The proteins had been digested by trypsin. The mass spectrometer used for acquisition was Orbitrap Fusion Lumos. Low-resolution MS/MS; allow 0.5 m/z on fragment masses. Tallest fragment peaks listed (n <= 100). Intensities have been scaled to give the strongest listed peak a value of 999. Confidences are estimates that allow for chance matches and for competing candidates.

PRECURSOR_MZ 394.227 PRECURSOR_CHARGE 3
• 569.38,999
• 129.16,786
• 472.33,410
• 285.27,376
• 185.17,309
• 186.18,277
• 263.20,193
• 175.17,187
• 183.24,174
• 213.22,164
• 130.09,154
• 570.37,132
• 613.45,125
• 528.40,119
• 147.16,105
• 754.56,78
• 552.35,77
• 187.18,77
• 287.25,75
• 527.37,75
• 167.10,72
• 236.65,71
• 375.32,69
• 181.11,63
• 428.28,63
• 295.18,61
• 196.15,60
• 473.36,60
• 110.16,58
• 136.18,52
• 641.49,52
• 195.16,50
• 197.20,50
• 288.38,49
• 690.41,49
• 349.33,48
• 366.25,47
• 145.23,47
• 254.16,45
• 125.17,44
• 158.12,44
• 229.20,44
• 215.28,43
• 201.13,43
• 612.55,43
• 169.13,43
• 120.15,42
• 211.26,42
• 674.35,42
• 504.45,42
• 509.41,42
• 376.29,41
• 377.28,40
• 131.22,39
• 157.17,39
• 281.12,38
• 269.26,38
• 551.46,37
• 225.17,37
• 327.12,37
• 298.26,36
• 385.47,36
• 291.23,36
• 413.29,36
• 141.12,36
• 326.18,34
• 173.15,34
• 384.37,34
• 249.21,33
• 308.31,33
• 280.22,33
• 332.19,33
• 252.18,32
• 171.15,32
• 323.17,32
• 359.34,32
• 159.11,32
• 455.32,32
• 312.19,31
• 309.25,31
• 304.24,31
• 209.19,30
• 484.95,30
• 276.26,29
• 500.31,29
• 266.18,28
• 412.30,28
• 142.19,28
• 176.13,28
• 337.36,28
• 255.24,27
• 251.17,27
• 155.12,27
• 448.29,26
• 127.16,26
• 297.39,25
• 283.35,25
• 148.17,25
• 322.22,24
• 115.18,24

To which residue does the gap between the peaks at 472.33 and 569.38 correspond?
A gap of 97.05 fits proline (P), residue mass 97.05.

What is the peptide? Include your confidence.
DPITGKPPSLR [99%]

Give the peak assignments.
569.38 = y5; 472.33 = y4; 285.27 = y5++; 185.17 = a2; 175.17 = y1; 213.22 = b2; 570.37 = y5 isotope; 754.56 = y7; 375.32 = y3; 473.36 = y4 isotope; 326.18 = b3

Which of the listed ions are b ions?
b2 and b3.